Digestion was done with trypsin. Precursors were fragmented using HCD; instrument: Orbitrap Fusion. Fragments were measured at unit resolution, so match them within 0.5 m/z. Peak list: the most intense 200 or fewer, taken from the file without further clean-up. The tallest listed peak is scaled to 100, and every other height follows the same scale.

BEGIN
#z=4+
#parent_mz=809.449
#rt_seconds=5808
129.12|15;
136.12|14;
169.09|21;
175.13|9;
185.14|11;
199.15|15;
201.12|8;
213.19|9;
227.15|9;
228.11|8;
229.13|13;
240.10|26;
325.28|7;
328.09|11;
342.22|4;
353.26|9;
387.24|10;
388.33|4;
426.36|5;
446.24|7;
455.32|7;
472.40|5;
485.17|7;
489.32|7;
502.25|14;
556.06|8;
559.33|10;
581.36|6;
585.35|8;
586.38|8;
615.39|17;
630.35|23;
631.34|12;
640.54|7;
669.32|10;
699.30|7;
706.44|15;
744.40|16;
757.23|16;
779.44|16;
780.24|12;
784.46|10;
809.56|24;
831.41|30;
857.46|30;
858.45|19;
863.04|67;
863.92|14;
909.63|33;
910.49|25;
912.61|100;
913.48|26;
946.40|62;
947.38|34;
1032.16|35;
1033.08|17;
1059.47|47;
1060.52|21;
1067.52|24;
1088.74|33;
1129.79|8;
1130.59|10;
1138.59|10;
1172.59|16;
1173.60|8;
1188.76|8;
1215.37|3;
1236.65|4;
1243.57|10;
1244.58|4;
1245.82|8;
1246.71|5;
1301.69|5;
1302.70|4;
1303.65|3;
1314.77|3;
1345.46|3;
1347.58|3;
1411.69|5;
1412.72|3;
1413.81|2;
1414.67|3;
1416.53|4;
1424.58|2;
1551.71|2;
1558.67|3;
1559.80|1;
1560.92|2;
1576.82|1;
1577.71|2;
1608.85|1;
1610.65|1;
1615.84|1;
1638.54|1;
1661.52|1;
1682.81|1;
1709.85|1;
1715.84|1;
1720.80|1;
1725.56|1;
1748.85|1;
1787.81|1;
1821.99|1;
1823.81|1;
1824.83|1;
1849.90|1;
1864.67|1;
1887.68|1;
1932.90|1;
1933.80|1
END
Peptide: VKSQAIEGLVK(carb)ANDIDVPAALIDSEIDVLR - likely
Observed mass: 3233.767 Da
Fragment annotation: 912.61 is b17^2, 863.04 is b16^2, 946.40 is y8, 1059.47 is y9, 1032.16 is b20^2, 947.38 is y8 isotope, 1088.74 is b21^2, 831.41 is y7, 1060.52 is y9 isotope, 615.39 is y5, 1172.59 is y10, 744.40 is y6, 706.44 is y13^2, 502.25 is y4, 1243.57 is y11, 387.24 is y3, 175.13 is y1, 1173.60 is y10 isotope, 485.17 is y4-NH3, 1411.69 is y13, 1301.69 is b25-H2O^2, 1244.58 is y11 isotope, 1314.77 is y12, 1412.72 is y13 isotope